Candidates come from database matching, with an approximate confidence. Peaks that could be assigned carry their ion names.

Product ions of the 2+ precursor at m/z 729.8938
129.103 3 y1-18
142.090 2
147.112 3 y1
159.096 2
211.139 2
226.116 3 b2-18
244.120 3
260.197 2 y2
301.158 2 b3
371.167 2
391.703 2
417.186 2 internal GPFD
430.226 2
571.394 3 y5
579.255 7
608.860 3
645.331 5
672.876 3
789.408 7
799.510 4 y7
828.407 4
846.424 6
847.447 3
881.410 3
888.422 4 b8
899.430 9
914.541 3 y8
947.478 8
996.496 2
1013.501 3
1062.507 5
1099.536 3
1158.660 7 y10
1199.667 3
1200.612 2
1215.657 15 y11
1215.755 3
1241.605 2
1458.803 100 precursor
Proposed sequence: DKGPFDVEPITIK (firm, 99%)
Mods: none | Formula: C67H107N15O21 | Monoisotopic mass: 1457.7766 Da | Error: -2.4 ppm | Explained intensity: 62% | Bond coverage: 7 of 12

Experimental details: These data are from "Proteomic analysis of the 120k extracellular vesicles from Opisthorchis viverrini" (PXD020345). The sample derives from Opisthorchis viverrini. Conditions of this sample: material: 120k extracellular vesicles from adult worm excretory/secretory products; medium: RPMI 1640 with 1% glucose; extract: intravesicular cargo proteins (sonication release); fraction: gel slice 1. The proteins underwent trypsin digestion. Instrument for these spectra: TripleTOF 6600.